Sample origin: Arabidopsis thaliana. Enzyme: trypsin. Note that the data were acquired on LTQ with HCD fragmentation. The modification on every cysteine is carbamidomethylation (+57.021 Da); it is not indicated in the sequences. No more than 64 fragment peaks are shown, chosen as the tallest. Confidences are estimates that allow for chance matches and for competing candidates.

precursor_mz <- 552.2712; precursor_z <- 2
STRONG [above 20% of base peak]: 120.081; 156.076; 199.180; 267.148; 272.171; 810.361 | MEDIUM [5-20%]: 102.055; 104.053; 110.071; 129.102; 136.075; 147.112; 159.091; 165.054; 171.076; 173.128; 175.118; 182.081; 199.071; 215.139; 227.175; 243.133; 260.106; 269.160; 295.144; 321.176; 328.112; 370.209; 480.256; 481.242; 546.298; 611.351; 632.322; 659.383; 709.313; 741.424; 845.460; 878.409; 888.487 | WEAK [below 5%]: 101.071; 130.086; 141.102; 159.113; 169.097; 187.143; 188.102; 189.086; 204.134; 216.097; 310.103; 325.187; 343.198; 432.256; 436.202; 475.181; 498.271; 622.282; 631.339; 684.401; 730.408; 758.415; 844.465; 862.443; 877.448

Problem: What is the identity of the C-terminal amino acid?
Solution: That is histidine (H).

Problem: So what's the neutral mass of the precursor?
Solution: Applying (m/z − 1.00728) × 2 yields 1102.528 Da.

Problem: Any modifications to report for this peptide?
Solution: No modification to report.

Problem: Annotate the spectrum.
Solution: y1 +H at 156.076, y2 +L at 269.160, y3 +T at 370.209, y4 +Q at 498.271, y5 +L at 611.351, y6 +F at 758.415, y4-H2O at 480.256, y4-NH3 at 481.242, b2-H2O at 199.071, b3-H2O at 328.112, b4-H2O at 475.181, a1 at 102.055, a2 at 189.086, internal LQT-H2O at 325.187, internal LQT at 343.198, Q immonium at 101.071, H immonium at 110.071, F immonium at 120.081

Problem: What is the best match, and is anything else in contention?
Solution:
- ESEFLQTLH: secure

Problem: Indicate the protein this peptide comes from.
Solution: ATP sulfurylase 1, chloroplastic (APS1, Q9LIK9), residues 108 to 116 (not unique: other genes encoding it, 2).